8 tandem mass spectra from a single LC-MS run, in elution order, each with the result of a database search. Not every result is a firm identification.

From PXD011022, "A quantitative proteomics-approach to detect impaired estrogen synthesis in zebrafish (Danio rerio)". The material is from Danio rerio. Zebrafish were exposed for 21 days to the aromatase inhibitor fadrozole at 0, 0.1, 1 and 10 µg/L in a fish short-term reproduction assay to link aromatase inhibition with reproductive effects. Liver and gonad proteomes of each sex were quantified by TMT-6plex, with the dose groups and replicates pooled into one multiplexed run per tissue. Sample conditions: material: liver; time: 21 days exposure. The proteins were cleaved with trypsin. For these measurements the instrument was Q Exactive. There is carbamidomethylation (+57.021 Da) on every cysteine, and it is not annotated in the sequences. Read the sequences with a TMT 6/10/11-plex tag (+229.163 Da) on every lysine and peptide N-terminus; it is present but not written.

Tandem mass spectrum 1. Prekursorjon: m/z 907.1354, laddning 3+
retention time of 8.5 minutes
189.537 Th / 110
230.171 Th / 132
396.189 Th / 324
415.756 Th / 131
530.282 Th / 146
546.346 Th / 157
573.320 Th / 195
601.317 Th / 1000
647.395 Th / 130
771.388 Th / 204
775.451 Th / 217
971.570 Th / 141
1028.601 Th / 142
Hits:
#1 GDAGAP[Oxidation]GPAGATGAP[Oxidation]GPQGPVGATGP[Oxidation]K	35%
Measured neutral mass: 2718.384 Da
Ions assigned: y3 546.346, y4 647.395, y6 775.451, y8 971.570, y9 1028.601, b4 530.282, b5 601.317, b7 771.388, a5 573.320, internal-P[Oxidation]GPQ 396.189, intact tag 230.171

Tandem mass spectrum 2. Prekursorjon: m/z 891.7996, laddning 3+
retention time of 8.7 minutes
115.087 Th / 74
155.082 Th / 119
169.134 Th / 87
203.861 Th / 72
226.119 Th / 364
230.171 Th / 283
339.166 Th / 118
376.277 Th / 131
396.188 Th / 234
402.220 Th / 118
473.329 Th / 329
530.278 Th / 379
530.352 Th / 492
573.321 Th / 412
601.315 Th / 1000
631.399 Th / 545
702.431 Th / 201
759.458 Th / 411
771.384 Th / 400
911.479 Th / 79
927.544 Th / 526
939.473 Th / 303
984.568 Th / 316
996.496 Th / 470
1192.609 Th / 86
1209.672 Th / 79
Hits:
#1 GDAGAP[Oxidation]GPAGPVGASGPQGPAGATGPK	75%
Measured neutral mass: 2672.377 Da
Ions assigned: y1 376.277, y2 473.329, y3 530.352, y4 631.399, y5 702.431, y6 759.458, y8 927.544, y9 984.568, y11 1209.672, b2 402.220, b4 530.278, b5 601.315, b7 771.384, b9 939.473, b10 996.496, b12 1192.609, a5 573.321, a9 911.479, internal-GP 155.082, internal-PQ 226.119, internal-AP[Oxidation]GP 339.166, internal-P[Oxidation]GPAG 396.188, intact tag 230.171

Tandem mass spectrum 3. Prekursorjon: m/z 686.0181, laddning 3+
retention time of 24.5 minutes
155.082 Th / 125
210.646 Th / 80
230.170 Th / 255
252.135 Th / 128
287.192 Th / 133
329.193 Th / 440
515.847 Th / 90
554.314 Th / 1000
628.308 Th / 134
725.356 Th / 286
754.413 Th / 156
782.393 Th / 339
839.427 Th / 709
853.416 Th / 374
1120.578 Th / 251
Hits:
#1 GPP[Oxidation]GPMGPPGLAGPP[Oxidation]GEPGR	35%
Measured neutral mass: 2055.032 Da
Ions assigned: y3 329.193, y6 628.308, y7 725.356, y9 853.416, y12 1120.578, b1 287.192, b4 554.314, b7 839.427, internal-GP 155.082, internal-GPP 252.135, intact tag 230.170

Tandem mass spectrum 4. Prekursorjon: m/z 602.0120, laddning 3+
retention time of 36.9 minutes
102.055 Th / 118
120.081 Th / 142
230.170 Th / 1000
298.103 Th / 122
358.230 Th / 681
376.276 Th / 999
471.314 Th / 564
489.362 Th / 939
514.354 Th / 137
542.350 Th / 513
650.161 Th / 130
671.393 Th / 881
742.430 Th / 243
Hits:
#1 QLAEANEDTILK picked at isotope +1	99%
Modifications: only the fixed ones | Calculated monoisotopic mass: 1802.0191 Da | Explained intensity: 94% | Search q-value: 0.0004 | From protein: ATP synthase F(0) complex subunit e, mitochondrial (atp5meb, Q08C42) | Location: 60-71 | Measured neutral mass: 1803.014 Da (M+1 peak)
Ions assigned: y1 376.276, y2 489.362, b1 358.230, b2 471.314, b3 542.350, b4 671.393, b5 742.430, a3 514.354, imm. E 102.055, intact tag 230.170

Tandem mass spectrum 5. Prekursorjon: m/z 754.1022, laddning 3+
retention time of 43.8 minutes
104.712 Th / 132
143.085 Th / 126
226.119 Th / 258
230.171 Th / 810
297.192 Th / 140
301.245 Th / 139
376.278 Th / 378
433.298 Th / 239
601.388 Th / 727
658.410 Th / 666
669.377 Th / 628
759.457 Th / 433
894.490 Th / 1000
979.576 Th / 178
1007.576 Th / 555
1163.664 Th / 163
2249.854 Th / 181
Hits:
#1 VGP[Oxidation]P[Oxidation]GPAGIVGPAGLTGPAGK	35%
Measured neutral mass: 2259.285 Da
Ions assigned: y1 376.278, y2 433.298, y4 601.388, y5 658.410, y6 759.457, b5 669.377, b8 894.490, b9 1007.576, b11 1163.664, a1 301.245, a9 979.576, internal-GPA 226.119, intact tag 230.171

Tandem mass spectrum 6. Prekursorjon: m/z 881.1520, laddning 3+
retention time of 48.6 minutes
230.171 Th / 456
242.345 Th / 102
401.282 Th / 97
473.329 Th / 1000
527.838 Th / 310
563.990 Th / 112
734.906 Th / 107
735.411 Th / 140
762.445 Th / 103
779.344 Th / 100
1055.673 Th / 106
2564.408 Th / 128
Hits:
#1 EKLPQPSDDPVSLMGDPK picked at isotope +1	60%
Measured neutral mass: 2640.434 Da (M+1 peak)
Ions assigned: y2 473.329, b5++ 527.838, b9++ 734.906, intact tag 230.171, b9++ isotope 735.411

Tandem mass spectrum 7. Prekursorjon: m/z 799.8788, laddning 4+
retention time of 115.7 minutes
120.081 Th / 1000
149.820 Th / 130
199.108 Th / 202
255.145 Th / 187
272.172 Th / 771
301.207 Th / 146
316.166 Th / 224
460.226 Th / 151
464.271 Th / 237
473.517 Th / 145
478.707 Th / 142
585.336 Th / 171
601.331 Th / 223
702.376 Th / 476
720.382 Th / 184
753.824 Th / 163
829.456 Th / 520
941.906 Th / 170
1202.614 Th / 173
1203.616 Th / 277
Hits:
#1 AYHTPDCSCQGFIDLPEFPFALEPR	90%
Modifications: only the fixed ones | Calculated monoisotopic mass: 3195.4997 Da | Explained intensity: 79% | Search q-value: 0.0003 | From protein: Betaine--homocysteine S-methyltransferase 1 (bhmt, Q32LQ4) | Location: 245-269 | Measured neutral mass: 3195.486 Da
Ions assigned: y2 272.172, y5 585.336, y7 829.456, y10 1202.614, b1 301.207, b2 464.271, b3 601.331, b4 702.376, b11++ 753.824, y2-NH3 255.145, internal-TP 199.108, internal-PFA 316.166, imm. F 120.081

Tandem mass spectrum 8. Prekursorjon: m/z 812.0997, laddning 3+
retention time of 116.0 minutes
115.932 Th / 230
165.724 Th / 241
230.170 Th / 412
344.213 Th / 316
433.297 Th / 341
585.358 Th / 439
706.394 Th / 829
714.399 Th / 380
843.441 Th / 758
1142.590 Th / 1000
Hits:
#1 NLQEEIADLTEQIGESGK picked at isotope +2	90%
Modifications: only the fixed ones | Calculated monoisotopic mass: 2431.2848 Da | Explained intensity: 90% | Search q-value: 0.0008 | Measured neutral mass: 2433.277 Da (M+2 peak)
Ions assigned: y2 433.297, y5 706.394, b1 344.213, b3 585.358, b4 714.399, b5 843.441, b8 1142.590, intact tag 230.170